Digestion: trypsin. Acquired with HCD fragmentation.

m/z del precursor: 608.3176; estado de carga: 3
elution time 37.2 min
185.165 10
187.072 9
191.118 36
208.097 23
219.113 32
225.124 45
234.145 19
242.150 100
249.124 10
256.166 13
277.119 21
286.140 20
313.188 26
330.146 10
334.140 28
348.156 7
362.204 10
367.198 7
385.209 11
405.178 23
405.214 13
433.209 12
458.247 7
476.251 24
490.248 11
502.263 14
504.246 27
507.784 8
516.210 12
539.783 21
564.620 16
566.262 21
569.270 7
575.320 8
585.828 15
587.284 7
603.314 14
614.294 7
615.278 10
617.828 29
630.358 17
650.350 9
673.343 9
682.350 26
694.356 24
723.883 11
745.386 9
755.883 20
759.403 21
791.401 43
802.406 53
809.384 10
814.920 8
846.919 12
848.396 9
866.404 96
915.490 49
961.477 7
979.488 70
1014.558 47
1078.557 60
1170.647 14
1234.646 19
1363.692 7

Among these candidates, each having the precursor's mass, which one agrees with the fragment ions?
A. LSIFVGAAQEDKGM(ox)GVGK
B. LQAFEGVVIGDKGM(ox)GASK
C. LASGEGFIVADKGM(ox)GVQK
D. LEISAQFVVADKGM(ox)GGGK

The answer is B. For the b and y ions, the match counts are 0 for A, 20 for B, 0 for C and 0 for D.

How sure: 0.99
Explained peaks:
int EG: 187.07
int AF-CO: 191.12
int AF: 219.11
b2-NH3+: 225.12
y2+: 234.15
b2+: 242.15
int FE-CO: 249.12
int GVV: 256.17
int FE: 277.12
int EGV: 286.14
b3+: 313.19
int AFE-H2O: 330.15
int FEG: 334.14
int AFE: 348.16
y4+: 362.20
int EGVV: 385.21
int AFEG: 405.18
int FEGV: 433.21
y10-CH4SO++: 458.25
y10++: 490.25
y6-CH4SO+: 502.26
y11-CH4SO++: 507.78
y11++: 539.78
y6+: 566.26
y13-CH4SO++: 585.83
y13++: 617.83
y7-CH4SO+: 630.36
y14-CH4SO++: 650.35
y14-H2O++: 673.34
y14++: 682.35
y7+: 694.36
y15-CH4SO++: 723.88
b7+: 745.39
y15++: 755.88
y16-CH4SO++: 759.40
y16++: 791.40
y9-CH4SO+: 802.41
y8+: 809.38
y17-NH3++: 846.92
y9-H2O+: 848.40
y9+: 866.40
y10-CH4SO+: 915.49
y10-H2O+: 961.48
y10+: 979.49
b10+: 1014.56
y11+: 1078.56
y13-CH4SO+: 1170.65
y13+: 1234.65
y14+: 1363.69